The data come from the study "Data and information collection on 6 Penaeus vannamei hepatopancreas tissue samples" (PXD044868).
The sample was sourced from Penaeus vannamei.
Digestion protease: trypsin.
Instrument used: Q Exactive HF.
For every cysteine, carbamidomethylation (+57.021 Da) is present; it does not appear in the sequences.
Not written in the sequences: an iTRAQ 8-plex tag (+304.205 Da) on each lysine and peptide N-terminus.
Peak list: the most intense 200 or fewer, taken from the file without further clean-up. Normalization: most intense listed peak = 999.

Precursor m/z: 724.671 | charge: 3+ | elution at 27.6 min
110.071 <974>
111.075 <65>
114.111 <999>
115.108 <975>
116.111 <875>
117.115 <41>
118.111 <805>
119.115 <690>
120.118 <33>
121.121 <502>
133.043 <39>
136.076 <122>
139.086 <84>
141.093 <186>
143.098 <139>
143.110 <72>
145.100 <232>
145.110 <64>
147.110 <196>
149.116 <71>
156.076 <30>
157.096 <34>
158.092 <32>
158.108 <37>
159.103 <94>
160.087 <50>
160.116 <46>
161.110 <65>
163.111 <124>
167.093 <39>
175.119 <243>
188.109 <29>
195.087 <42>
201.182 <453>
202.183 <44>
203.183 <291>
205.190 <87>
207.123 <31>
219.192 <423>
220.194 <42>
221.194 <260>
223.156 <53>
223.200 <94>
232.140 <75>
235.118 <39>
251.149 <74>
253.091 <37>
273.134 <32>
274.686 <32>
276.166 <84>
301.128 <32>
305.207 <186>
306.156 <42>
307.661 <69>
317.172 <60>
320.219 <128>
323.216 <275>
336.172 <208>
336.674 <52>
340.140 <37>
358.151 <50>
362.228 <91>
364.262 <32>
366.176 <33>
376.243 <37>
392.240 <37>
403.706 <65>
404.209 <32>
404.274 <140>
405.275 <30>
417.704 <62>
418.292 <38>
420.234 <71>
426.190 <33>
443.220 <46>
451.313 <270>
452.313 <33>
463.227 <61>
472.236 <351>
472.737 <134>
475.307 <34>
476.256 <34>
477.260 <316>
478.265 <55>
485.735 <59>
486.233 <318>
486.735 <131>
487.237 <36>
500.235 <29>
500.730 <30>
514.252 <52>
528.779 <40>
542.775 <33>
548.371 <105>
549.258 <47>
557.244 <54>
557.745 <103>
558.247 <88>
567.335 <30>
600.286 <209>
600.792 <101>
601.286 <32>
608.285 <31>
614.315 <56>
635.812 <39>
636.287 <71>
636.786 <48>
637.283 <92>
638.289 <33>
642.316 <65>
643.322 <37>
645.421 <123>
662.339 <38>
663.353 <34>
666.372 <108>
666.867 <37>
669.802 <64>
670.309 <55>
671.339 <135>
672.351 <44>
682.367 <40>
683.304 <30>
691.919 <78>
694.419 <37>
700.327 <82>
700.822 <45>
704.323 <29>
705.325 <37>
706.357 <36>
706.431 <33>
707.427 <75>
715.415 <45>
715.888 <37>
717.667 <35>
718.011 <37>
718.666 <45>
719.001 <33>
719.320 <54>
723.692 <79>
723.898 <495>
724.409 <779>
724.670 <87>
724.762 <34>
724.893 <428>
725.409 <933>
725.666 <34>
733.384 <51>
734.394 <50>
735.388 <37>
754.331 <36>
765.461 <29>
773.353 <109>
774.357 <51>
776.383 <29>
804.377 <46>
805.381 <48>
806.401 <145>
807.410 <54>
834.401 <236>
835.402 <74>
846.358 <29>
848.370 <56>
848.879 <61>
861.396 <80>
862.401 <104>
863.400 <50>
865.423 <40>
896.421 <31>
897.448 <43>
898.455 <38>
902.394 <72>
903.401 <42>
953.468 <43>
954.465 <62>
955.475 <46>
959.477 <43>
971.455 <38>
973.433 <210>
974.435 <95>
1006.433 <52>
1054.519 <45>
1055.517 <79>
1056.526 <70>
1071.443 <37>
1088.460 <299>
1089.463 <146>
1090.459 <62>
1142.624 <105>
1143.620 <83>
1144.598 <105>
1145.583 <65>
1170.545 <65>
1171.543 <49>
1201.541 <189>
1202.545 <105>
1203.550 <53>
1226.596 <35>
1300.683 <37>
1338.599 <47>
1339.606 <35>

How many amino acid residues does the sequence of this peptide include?
16 amino acid residues.

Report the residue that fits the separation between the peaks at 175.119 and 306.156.
The two peaks differ by 131.037; this matches methionine (M), residue mass 131.040.

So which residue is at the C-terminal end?
That is arginine (R).

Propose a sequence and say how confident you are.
{"GDHGYHLDAEMQAHMR": "99%"}

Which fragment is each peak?
110.07 → H immonium
111.08 → H immonium isotope
114.11 → reporter ion
115.11 → reporter ion
116.11 → reporter ion
117.12 → reporter ion
118.11 → reporter ion
119.12 → reporter ion
120.12 → reporter ion
121.12 → reporter ion
136.08 → Y immonium
158.09 → y1-NH3+
175.12 → y1+
306.16 → y2+
307.66 → b3++
336.17 → b4++
336.67 → b4++ isotope
340.14 → int(AHM)
358.15 → int(HGY)
362.23 → b1+
366.18 → int(HLD)
417.70 → b5++
426.19 → y3-NH3+
443.22 → y3+
477.26 → b2+
478.27 → b2+ isotope
486.23 → b6++
486.74 → b6++ isotope
487.24 → b6++ 2nd isotope
514.25 → y4+
542.78 → b7++
600.29 → b8++
600.79 → b8++ isotope
614.32 → b3+
635.81 → b9++
642.32 → y5+
643.32 → y5+ isotope
669.80 → y11++
670.31 → y11++ isotope
671.34 → b4+
700.33 → b10++
718.67 → p-H2O+++
719.00 → p-H2O+++ isotope
724.67 → p+++
773.35 → y6+
774.36 → y6+ isotope
806.40 → a5+
807.41 → a5+ isotope
834.40 → b5+
835.40 → b5+ isotope
848.37 → y14++
848.88 → y14++ isotope
902.39 → y7+
903.40 → y7+ isotope
971.46 → b6+
973.43 → y8+
974.44 → y8+ isotope
1071.44 → y9-NH3+
1088.46 → y9+
1089.46 → y9+ isotope
1090.46 → y9+ 2nd isotope
1201.54 → y10+
1202.55 → y10+ isotope
1203.55 → y10+ 2nd isotope
1338.60 → y11+
1339.61 → y11+ isotope

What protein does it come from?
Endoplasmic reticulum transmembrane protein (C7M84_006418, A0A423TF23), residues 83 to 98.

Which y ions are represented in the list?
y1, y2, y3, y4, y5, y6, y7, y8, y9, y10, y11 and y14.